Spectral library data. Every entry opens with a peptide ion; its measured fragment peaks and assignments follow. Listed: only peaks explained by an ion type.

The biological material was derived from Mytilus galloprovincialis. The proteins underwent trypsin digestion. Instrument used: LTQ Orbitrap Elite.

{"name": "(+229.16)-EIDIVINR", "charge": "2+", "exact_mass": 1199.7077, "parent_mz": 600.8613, "mz_values": [112.087, 158.093, 175.119, 230.171, 272.136, 289.164, 331.219, 342.204, 359.213, 385.221, 402.246, 444.304, 472.299, 501.316, 587.325, 597.369, 614.398, 672.411, 700.408, 712.398, 729.425, 799.477, 842.512], "intensity_values": [39, 23, 329, 337, 142, 65, 112, 48, 150, 45, 40, 49, 90, 67, 999, 46, 556, 57, 739, 32, 173, 473, 164], "label": ["immonium R-NH3", "y1-NH3", "y1", "tag ion", "y2-NH3", "y2", "a1", "int. IDI", "b1", "y3-NH3", "y3", "a2", "b2", "y4", "b3", "y5-NH3", "y5", "a4", "b4", "y6-NH3", "y6", "b5", "y7"]}
Confidence: 99%

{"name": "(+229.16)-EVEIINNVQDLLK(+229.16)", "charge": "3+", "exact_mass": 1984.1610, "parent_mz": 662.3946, "mz_values": [230.171, 376.274, 489.361, 587.324, 602.446, 700.408, 717.471, 813.495, 845.530, 927.537, 1024.553], "intensity_values": [227, 447, 208, 675, 169, 999, 326, 500, 222, 123, 216], "label": ["tag ion", "y1", "y2", "b3", "y3", "b4", "y4", "b5", "y5", "b6", "b7-NH3"]}
Confidence: 99%